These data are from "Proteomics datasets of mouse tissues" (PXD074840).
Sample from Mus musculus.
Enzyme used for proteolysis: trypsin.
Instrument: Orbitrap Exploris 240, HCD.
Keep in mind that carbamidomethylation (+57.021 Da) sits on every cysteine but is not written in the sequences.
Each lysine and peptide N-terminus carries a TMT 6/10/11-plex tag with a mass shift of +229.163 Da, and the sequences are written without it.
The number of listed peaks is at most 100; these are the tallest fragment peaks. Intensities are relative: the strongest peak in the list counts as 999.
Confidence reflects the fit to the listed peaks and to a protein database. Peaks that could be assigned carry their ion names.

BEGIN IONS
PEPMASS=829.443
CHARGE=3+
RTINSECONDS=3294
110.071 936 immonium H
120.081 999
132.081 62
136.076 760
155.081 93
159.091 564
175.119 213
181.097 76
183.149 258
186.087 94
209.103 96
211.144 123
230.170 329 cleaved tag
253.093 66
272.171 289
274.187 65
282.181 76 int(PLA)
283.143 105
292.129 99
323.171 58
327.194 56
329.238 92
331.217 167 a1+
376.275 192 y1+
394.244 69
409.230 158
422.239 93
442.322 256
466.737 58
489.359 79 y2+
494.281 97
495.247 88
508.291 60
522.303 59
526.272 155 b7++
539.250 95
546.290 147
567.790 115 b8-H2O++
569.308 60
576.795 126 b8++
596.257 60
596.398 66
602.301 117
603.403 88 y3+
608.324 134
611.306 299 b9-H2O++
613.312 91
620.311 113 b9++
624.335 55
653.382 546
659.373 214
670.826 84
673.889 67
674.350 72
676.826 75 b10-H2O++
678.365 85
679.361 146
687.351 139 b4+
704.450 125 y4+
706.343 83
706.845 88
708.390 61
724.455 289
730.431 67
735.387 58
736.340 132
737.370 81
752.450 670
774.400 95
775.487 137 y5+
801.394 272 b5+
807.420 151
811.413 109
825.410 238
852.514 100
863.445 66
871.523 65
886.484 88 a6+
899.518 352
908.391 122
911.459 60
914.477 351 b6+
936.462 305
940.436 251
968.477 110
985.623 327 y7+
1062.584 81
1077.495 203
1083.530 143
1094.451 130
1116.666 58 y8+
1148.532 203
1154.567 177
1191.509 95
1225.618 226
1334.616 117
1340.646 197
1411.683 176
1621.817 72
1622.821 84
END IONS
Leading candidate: ENVDNLHTSMMPLATNLK [secure, 99%]
Modifications: only the fixed ones
Elemental formula: C101[13C]8H182N26[15N]2O33S2
Theoretical neutral mass: 2485.3075 Da
Intensity explained: 25%
Cleavages seen: 13 of 17
From protein: Apolipoprotein A-IV (Apoa4, P06728)
Protein positions: 170-187
Species: Mus musculus
Neutral mass: 2485.307 Da
Order not fixed by the main ion series: E1-D4, P12-L13